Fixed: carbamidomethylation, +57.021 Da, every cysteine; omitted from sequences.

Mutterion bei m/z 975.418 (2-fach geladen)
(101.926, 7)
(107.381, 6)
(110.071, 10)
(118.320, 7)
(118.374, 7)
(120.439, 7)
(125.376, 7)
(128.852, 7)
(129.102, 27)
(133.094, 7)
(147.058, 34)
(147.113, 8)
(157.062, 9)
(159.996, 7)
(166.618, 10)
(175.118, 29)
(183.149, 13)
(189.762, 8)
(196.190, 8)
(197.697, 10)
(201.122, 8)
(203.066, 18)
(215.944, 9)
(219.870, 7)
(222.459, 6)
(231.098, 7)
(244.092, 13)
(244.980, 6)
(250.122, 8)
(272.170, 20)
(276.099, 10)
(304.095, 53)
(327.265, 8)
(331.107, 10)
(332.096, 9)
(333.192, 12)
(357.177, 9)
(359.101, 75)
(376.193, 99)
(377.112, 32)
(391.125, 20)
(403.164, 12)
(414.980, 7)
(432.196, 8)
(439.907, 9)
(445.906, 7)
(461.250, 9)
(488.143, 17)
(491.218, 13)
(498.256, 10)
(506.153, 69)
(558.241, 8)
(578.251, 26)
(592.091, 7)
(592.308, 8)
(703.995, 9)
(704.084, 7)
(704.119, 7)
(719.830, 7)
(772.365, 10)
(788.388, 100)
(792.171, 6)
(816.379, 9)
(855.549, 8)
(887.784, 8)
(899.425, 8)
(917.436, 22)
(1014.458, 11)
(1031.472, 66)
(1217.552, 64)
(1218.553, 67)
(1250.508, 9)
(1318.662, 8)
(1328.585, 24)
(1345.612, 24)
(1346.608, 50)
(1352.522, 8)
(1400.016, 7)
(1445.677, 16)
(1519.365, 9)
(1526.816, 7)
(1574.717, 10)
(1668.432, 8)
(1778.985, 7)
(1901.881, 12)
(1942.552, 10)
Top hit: [Carbamyl]-DSMEVQWNEPISDGGSR
How sure: 99%
Modified residues: carbamylation on the N-terminus
Elemental formula: C79H120N24O32S
Calculated monoisotopic mass: 1948.8221 Da
Matched intensity: 53%
Cleavages seen: 11 of 16
Source protein: Titin (TTN, Q8WZ42)
Protein's organism: Homo sapiens
Measured neutral mass: 1948.821 Da
Residues the ladder does not order: D1-M3, P10-I11, G14-S16
Fragment ions:
- 175.118: y(1)
- 201.122: int(IS)
- 203.066: int(SD)
- 244.092: int(NE)
- 357.177: int(EVQ)
- 359.101: b(3)-H2O
- 376.193: y(4)
- 377.112: b(3)
- 488.143: b(4)-H2O
- 491.218: y(5)
- 506.153: b(4)
- 578.251: y(6)
- 788.388: y(8)
- 899.425: y(9)-H2O
- 917.436: y(9)
- 1031.472: y(10)
- 1217.552: y(11)
- 1218.553: y(11) isotope
- 1328.585: y(12)-NH3
- 1345.612: y(12)

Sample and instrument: The analysed material came from Homo sapiens. Recorded for this sample: clinical group: histologically normal; time: fetal; material: heart; extract: SDS-PAGE gel protein fractionation; method: gel fractionation, LTQ Orbitrap Velos; fraction: 18. The peptides result from digestion with trypsin. Precursor fragmentation: HCD.